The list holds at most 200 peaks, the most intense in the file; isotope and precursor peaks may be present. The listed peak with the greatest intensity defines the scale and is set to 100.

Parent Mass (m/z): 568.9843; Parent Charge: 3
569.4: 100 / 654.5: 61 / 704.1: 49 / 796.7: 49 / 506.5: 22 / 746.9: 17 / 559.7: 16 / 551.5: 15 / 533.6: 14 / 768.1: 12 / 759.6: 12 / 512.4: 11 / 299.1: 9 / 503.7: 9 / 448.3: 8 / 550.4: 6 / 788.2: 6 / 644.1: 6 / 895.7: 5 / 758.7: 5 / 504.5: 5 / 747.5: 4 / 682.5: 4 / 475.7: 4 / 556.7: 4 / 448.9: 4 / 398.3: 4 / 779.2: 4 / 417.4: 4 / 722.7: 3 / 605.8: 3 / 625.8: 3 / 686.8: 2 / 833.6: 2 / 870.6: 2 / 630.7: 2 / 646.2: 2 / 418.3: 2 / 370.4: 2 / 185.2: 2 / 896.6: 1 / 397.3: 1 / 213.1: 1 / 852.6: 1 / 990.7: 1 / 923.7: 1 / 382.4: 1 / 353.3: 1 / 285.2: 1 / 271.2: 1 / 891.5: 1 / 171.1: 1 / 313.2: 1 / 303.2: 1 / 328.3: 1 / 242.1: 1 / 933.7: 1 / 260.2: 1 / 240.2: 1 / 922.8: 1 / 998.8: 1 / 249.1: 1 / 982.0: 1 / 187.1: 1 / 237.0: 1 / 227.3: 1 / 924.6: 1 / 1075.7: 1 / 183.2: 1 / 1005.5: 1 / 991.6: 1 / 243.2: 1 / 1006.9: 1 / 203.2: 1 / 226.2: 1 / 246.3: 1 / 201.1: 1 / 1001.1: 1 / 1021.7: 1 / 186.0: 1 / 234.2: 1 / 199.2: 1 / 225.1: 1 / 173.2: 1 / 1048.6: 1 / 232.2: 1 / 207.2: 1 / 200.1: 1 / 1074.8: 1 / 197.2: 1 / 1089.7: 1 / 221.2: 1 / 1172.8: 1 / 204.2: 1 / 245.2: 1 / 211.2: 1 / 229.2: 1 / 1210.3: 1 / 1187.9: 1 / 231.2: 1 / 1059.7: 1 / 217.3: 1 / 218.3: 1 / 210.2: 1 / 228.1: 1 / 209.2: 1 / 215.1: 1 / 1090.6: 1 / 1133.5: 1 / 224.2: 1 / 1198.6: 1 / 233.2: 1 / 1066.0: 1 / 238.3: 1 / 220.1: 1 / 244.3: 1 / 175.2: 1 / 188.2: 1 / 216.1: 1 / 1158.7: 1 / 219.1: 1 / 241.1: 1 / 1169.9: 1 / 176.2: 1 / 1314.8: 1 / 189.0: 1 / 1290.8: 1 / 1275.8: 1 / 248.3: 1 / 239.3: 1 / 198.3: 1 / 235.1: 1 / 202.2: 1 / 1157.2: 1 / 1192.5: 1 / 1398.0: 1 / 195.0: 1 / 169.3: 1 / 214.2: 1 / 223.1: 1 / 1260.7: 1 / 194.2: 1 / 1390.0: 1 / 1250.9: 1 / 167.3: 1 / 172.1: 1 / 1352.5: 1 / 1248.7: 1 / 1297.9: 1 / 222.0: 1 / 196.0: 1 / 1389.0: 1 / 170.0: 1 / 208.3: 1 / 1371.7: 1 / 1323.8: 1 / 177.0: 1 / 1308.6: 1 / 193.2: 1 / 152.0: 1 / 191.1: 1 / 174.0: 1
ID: IGQVGNLQHELVNVGK
Reliability: 99%
PTMs: none; Elemental formula: C74H125N23O23; Theoretical neutral mass: 1703.9319 Da; Share of listed intensity explained: 51%; Bond coverage: 9 of 15; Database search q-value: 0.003; Species: Staphylococcus aureus; Neutral mass: 1703.931 Da; Specificity: one end was not made by the enzyme; Residues the ladder does not order: N6-L7, E10-V12, N13-K16
Labelled peaks: b3 = 299.1, a4 = 370.4, b4 = 398.3, y4 = 417.4, y8^2+ = 448.3, y9-18^2+ = 503.7, y14-18^3+ = 506.5, y9^2+ = 512.4, b6-18 = 551.5, y11^2+ = 625.8, y12^2+ = 654.5, b7 = 682.5, y13^2+ = 704.1, y7 = 758.7, y14^2+ = 768.1, y15^2+ = 796.7, y8 = 895.7, y8 isotope = 896.6

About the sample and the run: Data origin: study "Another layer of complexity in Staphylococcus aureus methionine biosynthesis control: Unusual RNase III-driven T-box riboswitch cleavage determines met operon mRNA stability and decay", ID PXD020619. Sample from Staphylococcus aureus subsp. aureus str. Newman. Experimental condition: strain: Newman; material: cells; medium: chemically defined medium without methionine; treatment: methionine addition after methionine deprivation; dose: 10 mM methionine. Proteolytic enzyme: trypsin. Fragment m/z values are accurate only to about 0.5.